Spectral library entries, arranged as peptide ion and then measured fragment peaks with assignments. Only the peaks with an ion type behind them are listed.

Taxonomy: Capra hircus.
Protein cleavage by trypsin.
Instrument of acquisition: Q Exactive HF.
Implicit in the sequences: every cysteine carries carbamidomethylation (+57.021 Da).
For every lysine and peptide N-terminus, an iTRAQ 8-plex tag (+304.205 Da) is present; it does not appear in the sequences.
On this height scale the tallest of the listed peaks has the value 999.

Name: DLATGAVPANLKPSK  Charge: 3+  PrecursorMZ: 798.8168
```text
283.141  302 = int. PAN
305.209  223 = whole tag
420.234  999 = b1
451.314  277 = y1
533.317  247 = b2
604.361  327 = b3
635.401  824 = y3
687.393  117 = b4-18
731.954  159 = y8^2+
762.429  362 = b5
805.471  255 = a6
833.462  740 = b6
932.536  400 = b7
```
Probability: 99%

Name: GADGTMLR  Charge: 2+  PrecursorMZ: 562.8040
```text
104.053  185 = immonium M
112.087  75 = immonium R-17
158.093  194 = y1-17
175.119  771 = y1
271.176  202 = y2-17
272.108  90 = int. GTM-18
274.104  45 = int. DGT
288.202  63 = y2
290.117  50 = int. GTM
305.209  111 = whole tag
362.229  212 = b1
402.217  98 = y3-17
405.275  56 = a2
419.244  68 = y3
433.270  113 = b2
548.294  218 = b3
560.286  55 = y5-17
577.313  999 = y5
605.314  152 = b4
678.370  87 = a5
688.353  167 = b5-18
692.339  99 = y6
706.361  252 = b5
763.379  77 = y7
809.411  51 = a6
837.402  85 = b6
```
Probability: 99%

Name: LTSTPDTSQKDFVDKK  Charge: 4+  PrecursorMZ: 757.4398
```text
101.071  82 = immonium Q
296.124  111 = int. TPD-18
305.209  501 = whole tag
314.134  126 = int. TPD
390.300  120 = a1
418.293  999 = b1
442.313  319 = y2^2+
451.316  384 = y1
499.824  93 = y3^2+
501.325  164 = b2-18
519.342  224 = b2
588.363  181 = b3-18
606.372  221 = b3
622.894  104 = y5^2+
671.402  77 = y6-18^2+
680.403  110 = y6^2+
689.409  287 = b4-18
707.424  272 = b4
774.114  79 = y12^3+
883.623  199 = y2
891.989  81 = b11^2+
919.499  235 = b6
998.642  92 = y3
```
Probability: 99%

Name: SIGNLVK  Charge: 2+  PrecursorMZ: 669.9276
```text
285.155  207 = int. IGN
305.210  220 = whole tag
392.240  824 = b1
451.316  844 = y1
477.331  171 = a2
487.319  149 = b2-18
505.323  260 = b2
550.385  158 = y2
562.347  203 = b3
658.388  86 = b4-18
663.470  148 = y3
676.390  999 = b4
761.479  265 = a5
789.473  712 = b5
834.533  150 = y5
860.552  114 = a6
888.542  340 = b6
947.623  82 = y6
```
Probability: 99%

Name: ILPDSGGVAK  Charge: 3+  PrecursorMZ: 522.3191
```text
202.082  40 = int. SGG
261.680  36 = y2^2+
282.109  78 = int. PDS-18
300.116  40 = int. PDS
305.208  292 = whole tag
390.296  150 = a1
418.293  999 = b1
451.314  511 = y1
503.382  96 = a2
531.376  837 = b2
621.424  25 = y3
678.446  39 = y4
735.461  26 = y5
743.454  93 = b4
887.513  33 = b6
926.519  26 = b7-18
944.527  220 = b7
```
Probability: 99%

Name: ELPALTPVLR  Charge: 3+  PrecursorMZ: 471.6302
```text
102.055  38 = immonium E
141.103  134 = int. PA-28
158.094  49 = y1-17
169.097  173 = int. PA
169.134  151 = int. PV-28
175.119  298 = y1
197.129  141 = int. PV
215.139  57 = int. LT
242.667  81 = y4^2+
271.177  127 = y2-17
288.204  44 = y2
305.211  65 = whole tag
310.213  47 = int. PVL
387.275  66 = y3
406.256  46 = a1
434.251  999 = b1
467.302  139 = y4-17
484.325  489 = y4
519.341  112 = a2
547.336  576 = b2
585.373  168 = y5
644.391  71 = b3
680.448  45 = y6-18
687.438  62 = a4
698.457  181 = y6
715.419  178 = b4
751.483  80 = y7-18
769.498  196 = y7
866.542  68 = y8
```
Probability: 99%